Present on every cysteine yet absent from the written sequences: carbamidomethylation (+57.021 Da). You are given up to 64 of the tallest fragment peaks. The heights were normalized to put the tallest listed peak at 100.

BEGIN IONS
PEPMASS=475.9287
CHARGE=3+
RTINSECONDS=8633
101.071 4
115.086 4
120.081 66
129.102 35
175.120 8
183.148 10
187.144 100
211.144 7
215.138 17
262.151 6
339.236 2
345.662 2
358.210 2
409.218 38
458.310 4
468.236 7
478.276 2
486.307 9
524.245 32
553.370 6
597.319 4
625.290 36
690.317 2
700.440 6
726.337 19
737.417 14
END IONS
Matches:
1) TIKPLFTTDFSR (confidence 99%)
Precursor error: -1.5 ppm
Intensity explained: 83%
Species: Pseudomonas putida
Order not shown by the fragments: T1-I2, K3-L5
Peak annotations:
* 175.120 = y1
* 262.151 = y2
* 409.218 = y3
* 524.245 = y4
* 625.290 = y5
* 726.337 = y6
* 215.138 = b2
* 553.370 = b5
* 700.440 = b6
* 597.319 = y10-H2O++
* 187.144 = a2
* 183.148 = int(PL-CO)
* 211.144 = int(PL)
* 339.236 = int(IKP)
* 358.210 = int(PLF)
* 486.307 = int(KPLF)
* 120.081 = immonium F

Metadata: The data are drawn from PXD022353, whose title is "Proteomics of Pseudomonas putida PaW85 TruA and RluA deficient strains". This sample is of Pseudomonas putida KT2440 origin. Experimental condition: strain: PaW85 (KT2440 isogenic); material: whole cells; genotype: rluA deletion; medium: M9 glucose + casamino acids; time: mid-log phase. Digestion protease: trypsin. Analysis was carried out on LTQ Orbitrap XL.